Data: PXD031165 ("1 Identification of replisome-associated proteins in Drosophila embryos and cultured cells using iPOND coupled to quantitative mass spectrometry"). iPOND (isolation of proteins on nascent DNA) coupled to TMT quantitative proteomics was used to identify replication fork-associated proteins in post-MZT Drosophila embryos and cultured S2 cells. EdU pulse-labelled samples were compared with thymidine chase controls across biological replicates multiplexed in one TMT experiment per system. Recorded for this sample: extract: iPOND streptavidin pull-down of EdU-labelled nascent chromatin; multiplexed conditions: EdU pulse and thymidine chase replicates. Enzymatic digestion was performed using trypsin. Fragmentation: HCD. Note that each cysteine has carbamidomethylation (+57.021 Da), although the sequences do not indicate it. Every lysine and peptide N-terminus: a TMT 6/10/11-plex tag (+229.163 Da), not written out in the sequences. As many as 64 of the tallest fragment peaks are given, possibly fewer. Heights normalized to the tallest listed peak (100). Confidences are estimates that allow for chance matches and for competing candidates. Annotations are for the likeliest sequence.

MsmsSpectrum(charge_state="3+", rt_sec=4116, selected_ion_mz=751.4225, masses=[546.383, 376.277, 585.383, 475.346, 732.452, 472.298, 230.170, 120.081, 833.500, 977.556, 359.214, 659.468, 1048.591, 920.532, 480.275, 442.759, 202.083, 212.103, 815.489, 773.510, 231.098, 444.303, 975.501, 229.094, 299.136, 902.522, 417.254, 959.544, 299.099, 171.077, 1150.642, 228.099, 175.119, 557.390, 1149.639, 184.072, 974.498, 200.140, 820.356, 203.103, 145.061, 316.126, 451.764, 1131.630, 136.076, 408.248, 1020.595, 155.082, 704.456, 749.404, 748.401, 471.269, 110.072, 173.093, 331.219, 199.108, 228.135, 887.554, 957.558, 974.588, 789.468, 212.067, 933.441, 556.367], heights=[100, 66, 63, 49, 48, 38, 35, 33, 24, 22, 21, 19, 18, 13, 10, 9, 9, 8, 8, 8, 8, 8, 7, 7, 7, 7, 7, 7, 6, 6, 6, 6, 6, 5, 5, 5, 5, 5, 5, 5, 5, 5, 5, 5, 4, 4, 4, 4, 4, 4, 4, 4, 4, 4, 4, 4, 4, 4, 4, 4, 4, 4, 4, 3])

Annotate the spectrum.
[(376.277, "y1"), (475.346, "y2"), (546.383, "y3"), (659.468, "y4"), (773.510, "y5"), (887.554, "y6"), (974.588, "y7"), (359.214, "b1"), (472.298, "b2"), (585.383, "b3"), (732.452, "b4"), (833.500, "b5"), (920.532, "b6"), (977.556, "b7"), (1048.591, "b8"), (1149.639, "b9"), (957.558, "y7-17"), (815.489, "b5-18"), (902.522, "b6-18"), (959.544, "b7-18"), (1131.630, "b9-18"), (331.219, "a1"), (444.303, "a2"), (557.390, "a3"), (704.456, "a4"), (1020.595, "a8"), (145.061, "int. SG"), (155.082, "int. AT-18"), (173.093, "int. AT"), (184.072, "int. SN-18"), (200.140, "int. NI-28"), (202.083, "int. SN"), (203.103, "int. TE-28"), (228.135, "int. NI"), (229.094, "int. NN"), (231.098, "int. TE"), (316.126, "int. SNN"), (120.081, "imm(F)"), (230.170, "intact tag"), (1150.642, "b9+i")]

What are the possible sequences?
EIIFTSGATESNNIAVK 0.99

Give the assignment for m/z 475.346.
The ion y2 accounts for m/z 475.346: the last 2 residues (VK), charge 1+.

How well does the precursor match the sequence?
The error is -0.4 ppm relative to the theoretical m/z of 751.4228.